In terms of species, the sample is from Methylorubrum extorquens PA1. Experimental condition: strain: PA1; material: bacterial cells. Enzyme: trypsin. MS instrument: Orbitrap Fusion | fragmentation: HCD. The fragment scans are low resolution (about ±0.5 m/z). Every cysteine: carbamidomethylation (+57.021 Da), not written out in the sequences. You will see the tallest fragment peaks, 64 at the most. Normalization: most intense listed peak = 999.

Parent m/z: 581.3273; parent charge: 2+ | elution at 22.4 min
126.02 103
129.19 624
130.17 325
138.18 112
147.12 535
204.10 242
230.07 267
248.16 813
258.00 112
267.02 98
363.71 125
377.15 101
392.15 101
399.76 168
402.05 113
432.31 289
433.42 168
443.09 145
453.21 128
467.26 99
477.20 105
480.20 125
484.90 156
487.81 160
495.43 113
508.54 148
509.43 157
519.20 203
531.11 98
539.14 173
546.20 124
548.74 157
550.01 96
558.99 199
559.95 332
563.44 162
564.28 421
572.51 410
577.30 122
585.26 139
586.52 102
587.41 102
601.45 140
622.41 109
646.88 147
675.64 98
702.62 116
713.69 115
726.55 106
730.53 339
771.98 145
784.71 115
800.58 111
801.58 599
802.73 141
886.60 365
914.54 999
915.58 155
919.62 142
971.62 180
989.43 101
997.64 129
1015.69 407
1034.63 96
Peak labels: 147.12 = y1 +K, 248.16 = y2 +T, 432.31 = y4 +AI, 531.11 = y9++, 258.00 = b2 +TR, 601.45 = b5 +TEI, 730.53 = b6 +E, 801.58 = b7 +A, 914.54 = b8 +I, 1015.69 = b9 +T, 129.19 = y1-H2O, 997.64 = b9-H2O, 230.07 = a2 or y2-H2O, 572.51 = precursor-H2O++, 802.73 = b7 M+1, 915.58 = b8 M+1
ID: TRTEIEAITK 99%
Chemical formula: C49H88N14O18
Matched intensity: 45%
Bonds covered: 7 of 9
Precursor neutral mass: 1160.640 Da